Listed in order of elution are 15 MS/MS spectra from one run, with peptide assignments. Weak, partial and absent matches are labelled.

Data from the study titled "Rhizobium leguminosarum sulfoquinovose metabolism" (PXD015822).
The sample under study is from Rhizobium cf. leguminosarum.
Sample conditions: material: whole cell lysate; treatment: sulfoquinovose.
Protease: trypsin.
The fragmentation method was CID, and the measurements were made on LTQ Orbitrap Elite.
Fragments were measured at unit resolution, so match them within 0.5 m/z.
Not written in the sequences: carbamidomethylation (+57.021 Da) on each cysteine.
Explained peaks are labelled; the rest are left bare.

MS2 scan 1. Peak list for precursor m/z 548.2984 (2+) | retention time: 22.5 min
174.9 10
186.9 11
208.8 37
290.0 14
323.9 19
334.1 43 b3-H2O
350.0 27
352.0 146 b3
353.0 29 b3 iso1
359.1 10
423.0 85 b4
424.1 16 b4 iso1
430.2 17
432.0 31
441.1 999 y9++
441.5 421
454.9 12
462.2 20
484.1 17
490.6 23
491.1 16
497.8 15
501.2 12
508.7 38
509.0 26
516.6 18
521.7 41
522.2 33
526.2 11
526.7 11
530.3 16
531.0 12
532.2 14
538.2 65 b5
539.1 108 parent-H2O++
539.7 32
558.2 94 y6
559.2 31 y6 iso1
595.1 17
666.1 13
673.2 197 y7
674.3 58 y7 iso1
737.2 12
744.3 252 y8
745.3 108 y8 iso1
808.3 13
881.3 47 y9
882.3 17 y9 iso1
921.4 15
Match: TLHAN[+0.9840]GAAAIR, secure, 99%

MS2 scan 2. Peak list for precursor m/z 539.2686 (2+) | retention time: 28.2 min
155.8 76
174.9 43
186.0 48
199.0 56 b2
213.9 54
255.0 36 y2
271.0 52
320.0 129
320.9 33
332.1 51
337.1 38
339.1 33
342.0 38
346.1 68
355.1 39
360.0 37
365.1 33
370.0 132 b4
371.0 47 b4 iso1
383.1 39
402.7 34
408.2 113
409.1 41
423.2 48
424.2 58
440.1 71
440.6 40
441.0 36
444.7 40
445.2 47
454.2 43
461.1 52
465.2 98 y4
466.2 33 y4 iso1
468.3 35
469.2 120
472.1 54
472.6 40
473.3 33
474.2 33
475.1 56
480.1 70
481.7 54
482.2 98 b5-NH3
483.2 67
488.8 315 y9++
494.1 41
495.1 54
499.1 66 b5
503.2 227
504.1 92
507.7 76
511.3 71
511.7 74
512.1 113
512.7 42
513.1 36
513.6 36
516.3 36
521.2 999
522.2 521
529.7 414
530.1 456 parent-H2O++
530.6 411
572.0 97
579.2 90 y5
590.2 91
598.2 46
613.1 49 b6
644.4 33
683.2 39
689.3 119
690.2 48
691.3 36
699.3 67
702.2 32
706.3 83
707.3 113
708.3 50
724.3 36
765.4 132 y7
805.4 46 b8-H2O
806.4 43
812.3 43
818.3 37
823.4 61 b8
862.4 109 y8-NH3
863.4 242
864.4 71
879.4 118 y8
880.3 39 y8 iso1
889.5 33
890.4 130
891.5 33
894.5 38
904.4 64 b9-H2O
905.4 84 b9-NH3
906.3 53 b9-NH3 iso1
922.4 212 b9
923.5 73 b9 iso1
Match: TPNGENPLVH, secure, 99%

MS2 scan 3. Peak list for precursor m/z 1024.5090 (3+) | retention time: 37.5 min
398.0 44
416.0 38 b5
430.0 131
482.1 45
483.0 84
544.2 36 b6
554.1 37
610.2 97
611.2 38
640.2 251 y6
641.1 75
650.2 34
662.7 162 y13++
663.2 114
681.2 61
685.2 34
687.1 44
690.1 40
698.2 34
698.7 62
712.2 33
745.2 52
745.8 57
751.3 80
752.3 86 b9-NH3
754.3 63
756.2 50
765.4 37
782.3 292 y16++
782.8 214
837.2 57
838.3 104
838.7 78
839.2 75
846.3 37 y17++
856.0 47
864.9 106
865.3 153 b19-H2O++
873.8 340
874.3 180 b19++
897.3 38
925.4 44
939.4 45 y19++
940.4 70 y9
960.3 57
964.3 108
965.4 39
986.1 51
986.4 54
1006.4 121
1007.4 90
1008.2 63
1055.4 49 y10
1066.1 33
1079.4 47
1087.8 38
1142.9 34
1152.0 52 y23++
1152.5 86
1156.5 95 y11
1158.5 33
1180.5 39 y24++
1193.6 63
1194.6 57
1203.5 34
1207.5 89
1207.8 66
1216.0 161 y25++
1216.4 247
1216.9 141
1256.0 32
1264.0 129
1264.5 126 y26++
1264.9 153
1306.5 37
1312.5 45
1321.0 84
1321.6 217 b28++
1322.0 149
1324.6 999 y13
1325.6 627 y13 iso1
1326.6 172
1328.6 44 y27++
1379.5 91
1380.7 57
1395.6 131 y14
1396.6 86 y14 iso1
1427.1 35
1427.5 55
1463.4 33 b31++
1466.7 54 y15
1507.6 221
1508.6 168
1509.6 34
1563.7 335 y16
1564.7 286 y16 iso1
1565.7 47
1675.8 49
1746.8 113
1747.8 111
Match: DGTAAKPAGEQPAGEQPAAPATDTAQPLPDAK, uncertain, 60% or DGTAAKPAGQQPAGEQPAAPATDTAQPLPDAK with an M+1 precursor, outside chance, 30%
Another sequence also explains some of the peaks.

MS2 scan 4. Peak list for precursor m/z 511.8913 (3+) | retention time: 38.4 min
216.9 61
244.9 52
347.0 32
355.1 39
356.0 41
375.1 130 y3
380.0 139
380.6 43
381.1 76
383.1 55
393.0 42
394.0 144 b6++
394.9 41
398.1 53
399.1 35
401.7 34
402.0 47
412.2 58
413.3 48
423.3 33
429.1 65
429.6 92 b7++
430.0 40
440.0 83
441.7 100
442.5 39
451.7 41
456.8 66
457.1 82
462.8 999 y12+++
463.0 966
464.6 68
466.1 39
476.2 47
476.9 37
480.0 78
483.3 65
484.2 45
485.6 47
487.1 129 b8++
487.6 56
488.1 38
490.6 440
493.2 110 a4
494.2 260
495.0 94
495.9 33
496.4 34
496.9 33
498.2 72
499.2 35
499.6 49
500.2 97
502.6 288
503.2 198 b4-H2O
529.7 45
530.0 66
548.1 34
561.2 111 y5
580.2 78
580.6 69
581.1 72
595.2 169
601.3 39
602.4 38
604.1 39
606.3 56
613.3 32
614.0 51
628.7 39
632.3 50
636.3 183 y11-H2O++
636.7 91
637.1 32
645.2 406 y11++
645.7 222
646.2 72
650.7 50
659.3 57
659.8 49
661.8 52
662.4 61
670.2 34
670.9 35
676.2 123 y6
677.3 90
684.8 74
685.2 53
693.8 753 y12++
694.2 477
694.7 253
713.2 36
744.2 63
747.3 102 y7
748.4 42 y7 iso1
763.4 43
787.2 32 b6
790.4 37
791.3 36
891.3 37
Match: FPEM[+15.9949]EHADAN[+0.9840]SIR, secure, 99%

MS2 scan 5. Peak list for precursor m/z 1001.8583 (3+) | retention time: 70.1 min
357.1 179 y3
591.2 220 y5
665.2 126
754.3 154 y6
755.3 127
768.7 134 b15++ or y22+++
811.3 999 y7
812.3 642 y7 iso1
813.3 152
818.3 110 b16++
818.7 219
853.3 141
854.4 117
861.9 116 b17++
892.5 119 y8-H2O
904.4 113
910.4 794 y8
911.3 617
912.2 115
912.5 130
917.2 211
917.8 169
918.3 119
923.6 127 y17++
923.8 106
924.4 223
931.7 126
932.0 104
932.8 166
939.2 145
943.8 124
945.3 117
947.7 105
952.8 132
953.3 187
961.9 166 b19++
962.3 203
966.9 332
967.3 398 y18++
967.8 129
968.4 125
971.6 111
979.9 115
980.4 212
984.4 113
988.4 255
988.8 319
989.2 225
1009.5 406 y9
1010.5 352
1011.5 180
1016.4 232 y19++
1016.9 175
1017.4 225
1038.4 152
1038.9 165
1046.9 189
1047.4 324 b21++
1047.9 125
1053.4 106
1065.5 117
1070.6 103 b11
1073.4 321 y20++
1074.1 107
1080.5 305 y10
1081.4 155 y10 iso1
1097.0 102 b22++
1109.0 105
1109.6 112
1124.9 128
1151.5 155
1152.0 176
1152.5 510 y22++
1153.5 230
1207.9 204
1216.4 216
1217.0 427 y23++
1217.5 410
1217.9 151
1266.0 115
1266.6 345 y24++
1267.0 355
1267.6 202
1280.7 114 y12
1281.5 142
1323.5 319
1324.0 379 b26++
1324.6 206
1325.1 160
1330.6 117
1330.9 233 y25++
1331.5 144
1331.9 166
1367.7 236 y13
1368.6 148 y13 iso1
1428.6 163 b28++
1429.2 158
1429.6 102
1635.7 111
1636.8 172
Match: LGTAEVESALVSHNQVSEAAVVGYPHPIK with an M+1 precursor, probable, 95%

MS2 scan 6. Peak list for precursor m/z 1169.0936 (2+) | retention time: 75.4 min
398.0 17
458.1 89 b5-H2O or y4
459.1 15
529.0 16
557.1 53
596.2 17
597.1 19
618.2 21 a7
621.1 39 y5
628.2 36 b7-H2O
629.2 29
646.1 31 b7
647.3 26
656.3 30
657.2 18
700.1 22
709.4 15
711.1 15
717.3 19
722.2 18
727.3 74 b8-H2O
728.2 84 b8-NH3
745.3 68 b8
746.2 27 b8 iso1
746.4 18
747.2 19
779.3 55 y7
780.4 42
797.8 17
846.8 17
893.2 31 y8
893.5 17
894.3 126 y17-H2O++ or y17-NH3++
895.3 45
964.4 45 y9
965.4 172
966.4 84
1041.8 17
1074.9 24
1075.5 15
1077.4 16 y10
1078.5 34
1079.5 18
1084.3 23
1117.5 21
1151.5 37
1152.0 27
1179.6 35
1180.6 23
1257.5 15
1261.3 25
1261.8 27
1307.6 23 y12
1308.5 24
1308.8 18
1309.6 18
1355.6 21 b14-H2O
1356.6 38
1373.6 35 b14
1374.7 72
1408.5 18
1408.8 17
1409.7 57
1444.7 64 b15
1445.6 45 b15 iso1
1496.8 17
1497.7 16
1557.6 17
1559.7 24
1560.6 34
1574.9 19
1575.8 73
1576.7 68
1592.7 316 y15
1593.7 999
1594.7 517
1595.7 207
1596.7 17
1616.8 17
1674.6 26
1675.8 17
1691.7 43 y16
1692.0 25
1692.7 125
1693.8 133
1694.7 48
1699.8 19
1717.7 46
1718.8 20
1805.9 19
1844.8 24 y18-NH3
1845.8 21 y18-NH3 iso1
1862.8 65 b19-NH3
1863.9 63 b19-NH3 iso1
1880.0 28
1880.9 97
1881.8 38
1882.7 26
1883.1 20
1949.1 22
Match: VASMSGIVPSTETIANGTYPVSR, secure, 99%

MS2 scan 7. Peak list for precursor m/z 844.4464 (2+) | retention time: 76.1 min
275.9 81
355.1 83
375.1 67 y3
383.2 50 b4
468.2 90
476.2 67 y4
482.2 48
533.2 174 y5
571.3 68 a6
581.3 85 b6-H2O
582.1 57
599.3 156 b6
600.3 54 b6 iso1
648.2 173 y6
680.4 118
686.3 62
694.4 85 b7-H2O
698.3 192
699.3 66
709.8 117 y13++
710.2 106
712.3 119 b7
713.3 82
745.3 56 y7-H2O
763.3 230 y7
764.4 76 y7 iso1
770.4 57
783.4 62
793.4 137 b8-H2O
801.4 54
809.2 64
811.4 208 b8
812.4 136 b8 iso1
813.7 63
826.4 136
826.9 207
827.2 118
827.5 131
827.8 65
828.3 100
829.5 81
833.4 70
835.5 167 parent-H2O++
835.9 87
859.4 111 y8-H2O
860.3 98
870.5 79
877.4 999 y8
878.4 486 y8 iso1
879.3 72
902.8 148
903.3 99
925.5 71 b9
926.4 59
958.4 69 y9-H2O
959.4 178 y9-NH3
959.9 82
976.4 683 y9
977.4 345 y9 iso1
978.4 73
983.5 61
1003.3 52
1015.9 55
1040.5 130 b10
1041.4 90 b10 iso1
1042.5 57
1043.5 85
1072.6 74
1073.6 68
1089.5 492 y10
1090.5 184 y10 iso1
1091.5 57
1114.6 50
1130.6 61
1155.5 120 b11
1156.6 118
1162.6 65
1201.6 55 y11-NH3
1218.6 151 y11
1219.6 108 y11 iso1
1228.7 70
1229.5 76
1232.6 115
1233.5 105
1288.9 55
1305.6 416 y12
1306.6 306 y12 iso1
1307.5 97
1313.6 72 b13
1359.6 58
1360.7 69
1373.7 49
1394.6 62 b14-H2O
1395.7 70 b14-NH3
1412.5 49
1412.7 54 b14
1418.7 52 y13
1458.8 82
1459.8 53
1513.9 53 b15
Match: IGVISELVNDDGTVTR, secure, 99%

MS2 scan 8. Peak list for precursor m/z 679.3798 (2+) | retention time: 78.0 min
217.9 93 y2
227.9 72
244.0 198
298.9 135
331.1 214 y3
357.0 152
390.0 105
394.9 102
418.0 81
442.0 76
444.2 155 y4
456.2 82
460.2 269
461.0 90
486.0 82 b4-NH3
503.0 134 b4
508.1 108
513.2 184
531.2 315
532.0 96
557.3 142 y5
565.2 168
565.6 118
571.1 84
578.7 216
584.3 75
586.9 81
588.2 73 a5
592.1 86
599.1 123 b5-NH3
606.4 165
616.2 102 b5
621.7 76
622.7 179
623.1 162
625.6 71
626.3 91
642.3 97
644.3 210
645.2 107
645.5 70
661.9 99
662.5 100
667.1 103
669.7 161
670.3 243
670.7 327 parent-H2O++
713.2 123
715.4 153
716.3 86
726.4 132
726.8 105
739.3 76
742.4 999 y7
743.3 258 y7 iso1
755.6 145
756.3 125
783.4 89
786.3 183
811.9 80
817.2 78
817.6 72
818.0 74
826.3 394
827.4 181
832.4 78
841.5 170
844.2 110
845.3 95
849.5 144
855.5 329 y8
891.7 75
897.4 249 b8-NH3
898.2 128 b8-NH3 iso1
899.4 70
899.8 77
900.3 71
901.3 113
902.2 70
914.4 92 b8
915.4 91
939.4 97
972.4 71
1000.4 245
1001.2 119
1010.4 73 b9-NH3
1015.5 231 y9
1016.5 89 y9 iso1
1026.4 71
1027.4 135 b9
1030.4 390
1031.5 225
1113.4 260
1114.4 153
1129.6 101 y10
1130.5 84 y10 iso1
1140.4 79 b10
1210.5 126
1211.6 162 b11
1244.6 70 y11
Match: IN[+0.9840]NCIGQILLAK, uncertain, 60% or INN[+0.9840]CIGQILLAK, uncertain, 40%
The doubt is over which residue is modified.

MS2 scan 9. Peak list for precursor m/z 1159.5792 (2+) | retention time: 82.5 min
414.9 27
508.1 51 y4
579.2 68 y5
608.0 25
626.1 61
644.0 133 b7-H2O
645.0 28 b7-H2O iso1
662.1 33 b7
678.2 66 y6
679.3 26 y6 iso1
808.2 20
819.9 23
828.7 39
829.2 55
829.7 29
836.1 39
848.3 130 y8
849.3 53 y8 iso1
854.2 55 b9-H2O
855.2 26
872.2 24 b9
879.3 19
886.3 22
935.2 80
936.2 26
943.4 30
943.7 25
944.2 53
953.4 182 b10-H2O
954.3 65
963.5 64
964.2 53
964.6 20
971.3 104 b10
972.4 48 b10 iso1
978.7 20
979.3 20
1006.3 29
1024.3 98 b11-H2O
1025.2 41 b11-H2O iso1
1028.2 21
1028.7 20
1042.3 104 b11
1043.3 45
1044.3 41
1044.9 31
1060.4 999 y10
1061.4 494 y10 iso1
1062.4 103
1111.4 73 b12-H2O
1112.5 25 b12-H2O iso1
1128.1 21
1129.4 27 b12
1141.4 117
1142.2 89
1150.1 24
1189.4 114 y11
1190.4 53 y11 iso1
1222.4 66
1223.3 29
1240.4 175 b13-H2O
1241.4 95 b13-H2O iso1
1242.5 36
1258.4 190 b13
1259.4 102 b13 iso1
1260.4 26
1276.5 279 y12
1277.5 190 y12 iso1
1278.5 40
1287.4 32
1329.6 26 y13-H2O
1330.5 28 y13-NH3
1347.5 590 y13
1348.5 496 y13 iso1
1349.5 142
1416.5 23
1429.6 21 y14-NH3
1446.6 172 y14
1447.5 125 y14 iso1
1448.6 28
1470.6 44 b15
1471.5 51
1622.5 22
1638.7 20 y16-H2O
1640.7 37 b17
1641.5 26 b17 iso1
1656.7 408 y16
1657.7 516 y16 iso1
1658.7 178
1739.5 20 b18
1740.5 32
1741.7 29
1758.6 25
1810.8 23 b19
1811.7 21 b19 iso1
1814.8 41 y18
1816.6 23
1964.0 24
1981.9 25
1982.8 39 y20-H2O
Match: ETSDAGTPLVASEPN[+0.9840]GIVAGIYR, secure, 98%

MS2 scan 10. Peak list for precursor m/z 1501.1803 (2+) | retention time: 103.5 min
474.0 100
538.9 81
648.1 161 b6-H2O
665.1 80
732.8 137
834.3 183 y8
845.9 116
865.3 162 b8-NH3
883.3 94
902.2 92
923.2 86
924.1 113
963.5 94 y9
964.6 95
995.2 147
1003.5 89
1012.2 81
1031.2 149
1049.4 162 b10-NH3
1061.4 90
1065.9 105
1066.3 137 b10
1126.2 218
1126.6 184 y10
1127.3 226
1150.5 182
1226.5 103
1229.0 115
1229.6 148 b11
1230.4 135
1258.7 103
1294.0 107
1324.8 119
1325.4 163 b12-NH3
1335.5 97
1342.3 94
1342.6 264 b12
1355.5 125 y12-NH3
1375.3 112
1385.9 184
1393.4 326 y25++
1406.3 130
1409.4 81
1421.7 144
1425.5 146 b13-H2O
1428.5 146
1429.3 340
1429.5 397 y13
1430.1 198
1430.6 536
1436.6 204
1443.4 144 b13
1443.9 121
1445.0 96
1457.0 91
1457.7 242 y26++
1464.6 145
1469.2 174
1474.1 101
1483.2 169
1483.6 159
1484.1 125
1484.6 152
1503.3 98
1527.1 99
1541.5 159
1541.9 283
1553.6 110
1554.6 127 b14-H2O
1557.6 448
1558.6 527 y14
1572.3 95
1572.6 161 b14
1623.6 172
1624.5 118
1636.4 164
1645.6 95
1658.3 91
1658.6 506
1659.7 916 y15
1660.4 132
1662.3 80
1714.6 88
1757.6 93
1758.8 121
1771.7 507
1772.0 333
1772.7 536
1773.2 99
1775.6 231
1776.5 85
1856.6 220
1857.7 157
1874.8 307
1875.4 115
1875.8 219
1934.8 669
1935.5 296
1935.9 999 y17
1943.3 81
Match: SQYGETSEAIYLTQ[+0.9840]GFVYETSEAAEAR, uncertain, 50%

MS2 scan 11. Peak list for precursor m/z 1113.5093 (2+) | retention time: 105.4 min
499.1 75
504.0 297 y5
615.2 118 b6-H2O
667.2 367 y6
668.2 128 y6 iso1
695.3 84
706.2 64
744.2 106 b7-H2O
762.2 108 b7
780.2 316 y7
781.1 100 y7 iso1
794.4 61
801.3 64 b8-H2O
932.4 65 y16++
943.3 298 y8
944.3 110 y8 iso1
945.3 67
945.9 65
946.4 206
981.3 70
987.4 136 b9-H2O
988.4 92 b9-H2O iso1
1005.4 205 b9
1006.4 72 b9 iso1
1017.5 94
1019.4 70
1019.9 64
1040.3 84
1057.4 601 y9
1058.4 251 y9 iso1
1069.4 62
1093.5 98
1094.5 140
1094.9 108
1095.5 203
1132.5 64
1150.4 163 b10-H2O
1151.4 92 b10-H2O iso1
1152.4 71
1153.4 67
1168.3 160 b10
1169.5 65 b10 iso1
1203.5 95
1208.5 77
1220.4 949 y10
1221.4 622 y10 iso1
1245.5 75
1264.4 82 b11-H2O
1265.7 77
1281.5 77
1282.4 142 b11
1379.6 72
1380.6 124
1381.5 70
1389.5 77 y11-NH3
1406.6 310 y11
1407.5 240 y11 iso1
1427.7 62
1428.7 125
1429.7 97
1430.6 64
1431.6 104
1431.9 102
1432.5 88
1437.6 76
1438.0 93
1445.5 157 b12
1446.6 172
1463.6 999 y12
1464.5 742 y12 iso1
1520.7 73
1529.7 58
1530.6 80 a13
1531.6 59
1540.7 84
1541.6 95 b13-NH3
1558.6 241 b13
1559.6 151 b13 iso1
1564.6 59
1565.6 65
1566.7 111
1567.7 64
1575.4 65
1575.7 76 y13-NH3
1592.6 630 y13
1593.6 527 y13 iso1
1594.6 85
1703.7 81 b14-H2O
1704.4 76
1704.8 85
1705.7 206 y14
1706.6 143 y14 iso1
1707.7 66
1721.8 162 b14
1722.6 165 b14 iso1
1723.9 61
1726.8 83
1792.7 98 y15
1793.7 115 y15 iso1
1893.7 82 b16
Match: FVDASIEGWYNYLYGDNAK with an M+1 precursor, secure, 99%

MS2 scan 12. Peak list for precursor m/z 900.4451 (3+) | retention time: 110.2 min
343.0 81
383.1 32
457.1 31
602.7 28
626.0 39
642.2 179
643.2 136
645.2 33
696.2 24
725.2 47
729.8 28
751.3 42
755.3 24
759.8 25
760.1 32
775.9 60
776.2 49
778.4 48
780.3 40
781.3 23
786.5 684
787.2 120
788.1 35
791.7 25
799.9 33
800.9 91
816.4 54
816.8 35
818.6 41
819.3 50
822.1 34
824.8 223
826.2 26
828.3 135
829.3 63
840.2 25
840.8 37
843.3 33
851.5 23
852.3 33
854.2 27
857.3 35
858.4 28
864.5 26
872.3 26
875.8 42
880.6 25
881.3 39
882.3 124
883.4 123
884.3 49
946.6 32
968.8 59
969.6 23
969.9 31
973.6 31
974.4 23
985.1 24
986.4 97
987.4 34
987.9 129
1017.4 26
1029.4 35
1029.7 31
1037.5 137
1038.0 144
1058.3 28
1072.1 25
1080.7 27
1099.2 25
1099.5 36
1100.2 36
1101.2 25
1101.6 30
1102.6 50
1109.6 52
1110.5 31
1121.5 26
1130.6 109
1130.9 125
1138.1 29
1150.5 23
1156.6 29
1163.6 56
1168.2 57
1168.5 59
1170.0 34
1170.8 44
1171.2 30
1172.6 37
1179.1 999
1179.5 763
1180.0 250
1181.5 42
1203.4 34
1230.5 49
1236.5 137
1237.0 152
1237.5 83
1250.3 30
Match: not identified

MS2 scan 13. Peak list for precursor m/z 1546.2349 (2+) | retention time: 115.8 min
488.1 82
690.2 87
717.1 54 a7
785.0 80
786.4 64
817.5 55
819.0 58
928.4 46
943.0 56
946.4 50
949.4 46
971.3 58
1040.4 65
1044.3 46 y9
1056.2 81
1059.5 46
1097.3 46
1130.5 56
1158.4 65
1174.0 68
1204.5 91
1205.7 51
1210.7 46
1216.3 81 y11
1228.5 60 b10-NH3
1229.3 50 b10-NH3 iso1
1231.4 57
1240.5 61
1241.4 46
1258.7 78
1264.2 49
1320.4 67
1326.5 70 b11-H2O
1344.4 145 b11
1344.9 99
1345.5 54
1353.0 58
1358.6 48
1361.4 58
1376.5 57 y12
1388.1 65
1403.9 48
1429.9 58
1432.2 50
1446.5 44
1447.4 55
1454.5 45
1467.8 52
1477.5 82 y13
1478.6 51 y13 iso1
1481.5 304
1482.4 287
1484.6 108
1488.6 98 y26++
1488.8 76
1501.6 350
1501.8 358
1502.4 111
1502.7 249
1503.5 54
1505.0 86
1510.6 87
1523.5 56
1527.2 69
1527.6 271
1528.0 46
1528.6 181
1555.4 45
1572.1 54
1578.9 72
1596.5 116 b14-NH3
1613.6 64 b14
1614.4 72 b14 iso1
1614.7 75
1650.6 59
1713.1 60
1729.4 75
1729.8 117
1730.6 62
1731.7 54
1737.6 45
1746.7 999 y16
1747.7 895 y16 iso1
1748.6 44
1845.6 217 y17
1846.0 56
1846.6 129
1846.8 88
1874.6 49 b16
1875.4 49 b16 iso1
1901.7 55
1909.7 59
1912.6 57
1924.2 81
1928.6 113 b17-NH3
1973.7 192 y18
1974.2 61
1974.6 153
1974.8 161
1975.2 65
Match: DGWVTEGWWQVPATTCATLIEGELQSR with an M+1 precursor, favoured, 75%

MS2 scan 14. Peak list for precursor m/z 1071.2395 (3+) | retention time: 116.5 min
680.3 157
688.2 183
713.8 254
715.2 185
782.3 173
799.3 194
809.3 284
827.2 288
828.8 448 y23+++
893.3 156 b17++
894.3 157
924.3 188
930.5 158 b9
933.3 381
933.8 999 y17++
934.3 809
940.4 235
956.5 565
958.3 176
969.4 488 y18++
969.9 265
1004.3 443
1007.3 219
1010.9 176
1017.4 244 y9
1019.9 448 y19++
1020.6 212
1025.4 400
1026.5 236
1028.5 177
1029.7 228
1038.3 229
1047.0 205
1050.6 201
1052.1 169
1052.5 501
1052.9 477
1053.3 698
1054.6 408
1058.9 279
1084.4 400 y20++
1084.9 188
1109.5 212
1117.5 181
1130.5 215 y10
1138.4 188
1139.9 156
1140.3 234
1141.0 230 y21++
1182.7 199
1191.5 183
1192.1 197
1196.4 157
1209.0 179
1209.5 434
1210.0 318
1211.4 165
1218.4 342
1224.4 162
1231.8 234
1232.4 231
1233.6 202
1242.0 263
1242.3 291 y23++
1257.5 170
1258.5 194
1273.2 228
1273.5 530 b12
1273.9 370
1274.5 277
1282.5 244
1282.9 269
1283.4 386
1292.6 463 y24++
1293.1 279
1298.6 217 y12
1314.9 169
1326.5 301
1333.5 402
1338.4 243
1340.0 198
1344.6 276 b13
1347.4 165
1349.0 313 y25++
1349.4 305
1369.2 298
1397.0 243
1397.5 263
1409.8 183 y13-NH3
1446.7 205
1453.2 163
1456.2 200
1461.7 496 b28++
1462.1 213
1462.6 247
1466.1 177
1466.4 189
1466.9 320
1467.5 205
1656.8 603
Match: DALTILTTTLETAPDDLKPAIQADISTINR with an M+1 precursor, secure, 99%

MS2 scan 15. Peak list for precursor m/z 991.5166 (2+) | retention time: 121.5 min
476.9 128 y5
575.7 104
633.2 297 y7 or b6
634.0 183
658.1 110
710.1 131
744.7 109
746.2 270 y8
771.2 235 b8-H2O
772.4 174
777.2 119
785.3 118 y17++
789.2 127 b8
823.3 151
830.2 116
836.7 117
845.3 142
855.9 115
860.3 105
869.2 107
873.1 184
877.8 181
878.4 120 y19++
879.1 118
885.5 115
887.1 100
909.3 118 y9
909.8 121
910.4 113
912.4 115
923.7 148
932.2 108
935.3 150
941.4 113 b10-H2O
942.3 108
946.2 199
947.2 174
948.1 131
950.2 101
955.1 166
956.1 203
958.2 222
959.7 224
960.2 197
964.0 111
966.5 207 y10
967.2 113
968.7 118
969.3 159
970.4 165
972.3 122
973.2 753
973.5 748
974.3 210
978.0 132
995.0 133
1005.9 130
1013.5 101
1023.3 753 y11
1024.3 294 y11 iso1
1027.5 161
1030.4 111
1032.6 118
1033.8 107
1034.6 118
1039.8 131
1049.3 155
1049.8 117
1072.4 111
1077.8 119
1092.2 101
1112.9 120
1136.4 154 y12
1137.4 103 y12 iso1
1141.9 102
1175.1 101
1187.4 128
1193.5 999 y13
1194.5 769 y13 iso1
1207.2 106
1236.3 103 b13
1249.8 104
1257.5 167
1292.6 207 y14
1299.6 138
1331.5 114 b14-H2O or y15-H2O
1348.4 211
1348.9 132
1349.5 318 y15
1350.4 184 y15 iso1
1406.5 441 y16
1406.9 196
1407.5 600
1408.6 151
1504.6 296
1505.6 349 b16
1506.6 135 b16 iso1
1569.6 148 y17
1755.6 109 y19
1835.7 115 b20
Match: IIN[+0.9840]AYGGVGLGGYLGVGGESK, favoured, 75%